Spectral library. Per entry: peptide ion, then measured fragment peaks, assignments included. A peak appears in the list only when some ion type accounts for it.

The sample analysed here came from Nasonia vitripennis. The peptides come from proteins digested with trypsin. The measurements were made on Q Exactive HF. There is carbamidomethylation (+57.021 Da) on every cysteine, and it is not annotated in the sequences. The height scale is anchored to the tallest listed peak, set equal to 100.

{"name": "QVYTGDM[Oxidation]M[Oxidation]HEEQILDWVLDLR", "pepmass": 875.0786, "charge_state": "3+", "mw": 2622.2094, "msms": [[200.139, 72, "a2"], [210.124, 19, "b2-H2O"], [214.155, 13, "QI-CO internal"], [228.134, 31, "b2"], [237.122, 9, "YT-CO internal"], [242.150, 10, "QI internal"], [265.117, 8, "YT internal"], [288.202, 100, "y2"], [373.187, 8, "b3-H2O"], [374.171, 7, "b3-NH3"], [403.232, 12, "y3"], [475.216, 11, "b4-NH3"], [516.316, 26, "y4"], [603.730, 7, "b10-H2O 2+"], [615.382, 31, "y5"], [668.258, 9, "b11-H2O 2+"], [732.278, 16, "b12-H2O 2+"], [788.823, 8, "b13-H2O 2+"], [801.462, 67, "y6"], [833.434, 10, "y13 2+"], [869.081, 12, "precursor-H2O 3+"], [902.888, 10, "b15-H2O 2+"], [916.486, 81, "y7"], [980.482, 9, "y15 2+"], [1029.571, 73, "y8"], [1034.497, 14, "y17-CH4SO 2+"], [1066.485, 17, "y17 2+"], [1085.020, 14, "y18-CH4SO 2+"], [1117.007, 13, "y18 2+"], [1142.663, 26, "y9"], [1270.710, 13, "y10"], [1336.498, 7, "b11-NH3"], [1399.757, 14, "y11"], [1464.535, 14, "b12-NH3"], [1528.802, 12, "y12"]]}
ID confidence: 0.99

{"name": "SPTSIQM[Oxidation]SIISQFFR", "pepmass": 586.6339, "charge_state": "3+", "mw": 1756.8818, "msms": [[157.096, 5, "a2"], [173.128, 11, "SI-CO internal"], [175.119, 21, "y1"], [185.091, 6, "b2"], [199.180, 5, "II-CO internal"], [201.123, 21, "SI internal"], [216.098, 9, "SQ internal"], [227.175, 4, "II internal"], [286.139, 3, "b3"], [305.159, 3, "y2-NH3"], [322.184, 9, "y2"], [373.172, 3, "b4"], [468.243, 10, "b5-H2O"], [469.253, 23, "y3"], [486.253, 3, "b5"], [596.303, 4, "b6-H2O"], [597.314, 14, "y4"], [614.314, 18, "b6"], [684.345, 75, "y5"], [761.350, 10, "b7"], [797.429, 100, "y6"], [830.369, 19, "b8-H2O"], [848.381, 11, "b8"], [910.502, 5, "y7"], [943.445, 4, "b9-H2O"], [997.544, 5, "y8"]]}
ID confidence: 0.99

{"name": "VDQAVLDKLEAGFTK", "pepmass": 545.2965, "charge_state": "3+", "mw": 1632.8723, "msms": [[120.081, 76, "immonium F"], [129.102, 100, "y1-H2O"], [130.086, 28, "y1-NH3"], [147.112, 48, "y1"], [187.107, 31, "a2"], [215.101, 28, "b2"], [248.160, 17, "y2"], [315.128, 29, "DQA internal"], [343.159, 18, "b3"], [452.248, 38, "y4"], [523.289, 24, "y5"], [561.308, 21, "y10 2+"], [610.847, 34, "y11 2+"], [646.363, 31, "y12 2+"], [652.328, 26, "y6"], [701.882, 28, "y13-NH3 2+"], [735.392, 15, "b14-H2O 2+"], [765.409, 23, "y7"], [767.907, 36, "y14 2+"], [1008.536, 26, "y9"], [1121.613, 28, "y10"]]}
ID confidence: 0.99